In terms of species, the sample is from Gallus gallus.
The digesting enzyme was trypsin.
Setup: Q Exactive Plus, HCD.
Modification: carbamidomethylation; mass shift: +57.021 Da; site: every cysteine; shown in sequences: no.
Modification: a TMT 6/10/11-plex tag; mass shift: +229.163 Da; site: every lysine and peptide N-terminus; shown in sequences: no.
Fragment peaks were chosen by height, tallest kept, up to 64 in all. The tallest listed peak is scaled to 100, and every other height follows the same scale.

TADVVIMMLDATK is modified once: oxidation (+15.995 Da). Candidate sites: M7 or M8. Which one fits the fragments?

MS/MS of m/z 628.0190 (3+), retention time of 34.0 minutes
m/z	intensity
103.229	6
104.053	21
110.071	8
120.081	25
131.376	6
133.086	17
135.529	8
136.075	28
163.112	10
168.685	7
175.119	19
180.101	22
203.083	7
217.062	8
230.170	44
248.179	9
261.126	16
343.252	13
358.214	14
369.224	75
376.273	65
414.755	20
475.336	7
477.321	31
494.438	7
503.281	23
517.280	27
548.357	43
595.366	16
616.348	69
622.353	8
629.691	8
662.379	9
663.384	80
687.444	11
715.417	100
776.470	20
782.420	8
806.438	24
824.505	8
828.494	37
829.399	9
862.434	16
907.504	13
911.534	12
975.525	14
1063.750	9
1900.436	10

The ions y6 at 907.504 and b7 at 975.525 fit M7 and not M8. Site = M7; peptide = TADVVIM[+15.9949]MLDATK.

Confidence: 99%
Fragment ions:
104.053 → immonium M
230.170 → intact tag
261.126 → int(IM[+15.9949])
376.273 → y1
477.321 → y2
517.280 → b3
548.357 → y3
616.348 → b4
663.384 → y4
715.417 → b5
776.470 → y5
828.494 → b6
907.504 → y6
911.534 → b7-CH4SO
975.525 → b7